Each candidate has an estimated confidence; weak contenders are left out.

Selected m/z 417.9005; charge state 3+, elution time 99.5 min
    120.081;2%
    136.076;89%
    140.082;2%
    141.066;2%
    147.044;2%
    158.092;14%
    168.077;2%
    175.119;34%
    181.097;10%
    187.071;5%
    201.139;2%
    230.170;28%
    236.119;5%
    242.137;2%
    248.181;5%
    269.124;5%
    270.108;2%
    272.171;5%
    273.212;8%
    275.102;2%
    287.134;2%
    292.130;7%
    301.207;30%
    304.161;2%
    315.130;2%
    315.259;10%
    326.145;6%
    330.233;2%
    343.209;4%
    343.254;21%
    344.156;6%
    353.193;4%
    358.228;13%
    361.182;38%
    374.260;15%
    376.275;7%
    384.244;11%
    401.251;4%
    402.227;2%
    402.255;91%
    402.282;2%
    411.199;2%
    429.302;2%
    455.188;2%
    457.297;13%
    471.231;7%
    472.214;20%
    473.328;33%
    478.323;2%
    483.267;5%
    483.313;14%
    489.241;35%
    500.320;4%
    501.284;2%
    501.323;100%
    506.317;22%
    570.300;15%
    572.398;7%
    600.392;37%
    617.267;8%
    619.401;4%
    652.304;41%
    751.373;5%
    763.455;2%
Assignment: (+229.16)-ATVVYQGER, 99%
Molecular formula: C52[13C]4H91N14[15N]O17; Calculated monoisotopic mass: 1250.6822 Da; Bonds covered: 8 of 8; Residues whose order the peaks leave open: none
Fragment matches:
    120.081;2% ?
    136.076;89% immonium Y
    140.082;2% ?
    141.066;2% ?
    147.044;2% ?
    158.092;14% y1-17
    168.077;2% ?
    175.119;34% y1
    181.097;10% y3(2+)
    187.071;5% internal-GE
    201.139;2% ?
    230.170;28% intact tag
    236.119;5% y4-18(2+)
    242.137;2% ?
    248.181;5% ?
    269.124;5% ?
    270.108;2% ?
    272.171;5% ?
    273.212;8% a1
    275.102;2% ?
    287.134;2% y2-17
    292.130;7% internal-YQ
    301.207;30% b1
    304.161;2% y2
    315.130;2% internal-QGE
    315.259;10% ?
    326.145;6% ?
    330.233;2% ?
    343.209;4% ?
    343.254;21% ?
    344.156;6% y3-17
    353.193;4% ?
    358.228;13% ?
    361.182;38% y3
    374.260;15% a2
    376.275;7% ?
    384.244;11% b2-18
    401.251;4% ?
    402.227;2% ?
    402.255;91% b2
    402.282;2% ?
    411.199;2% ?
    429.302;2% ?
    455.188;2% ?
    457.297;13% ?
    471.231;7% y4-18
    472.214;20% y4-17
    473.328;33% a3
    478.323;2% ?
    483.267;5% ?
    483.313;14% b3-18
    489.241;35% y4
    500.320;4% ?
    501.284;2% ?
    501.323;100% b3
    506.317;22% ?
    570.300;15% ?
    572.398;7% a4
    600.392;37% b4
    617.267;8% ?
    619.401;4% ?
    652.304;41% y5
    751.373;5% y6
    763.455;2% b5

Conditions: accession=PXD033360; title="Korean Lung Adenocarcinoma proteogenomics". This sample is of Homo sapiens origin. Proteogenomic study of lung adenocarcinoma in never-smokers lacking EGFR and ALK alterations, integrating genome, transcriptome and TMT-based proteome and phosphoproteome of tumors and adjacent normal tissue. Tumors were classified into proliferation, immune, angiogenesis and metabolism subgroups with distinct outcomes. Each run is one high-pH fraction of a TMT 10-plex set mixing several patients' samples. Recorded for this sample: material: lung tissue; clinical group: never-smoker lung adenocarcinoma without EGFR or ALK alteration; extract: tryptic peptides, high-pH reversed-phase fraction, global proteome; fraction: 11. Proteolytic enzyme: trypsin. The instrument in this experiment was Q Exactive; ions were fragmented by HCD.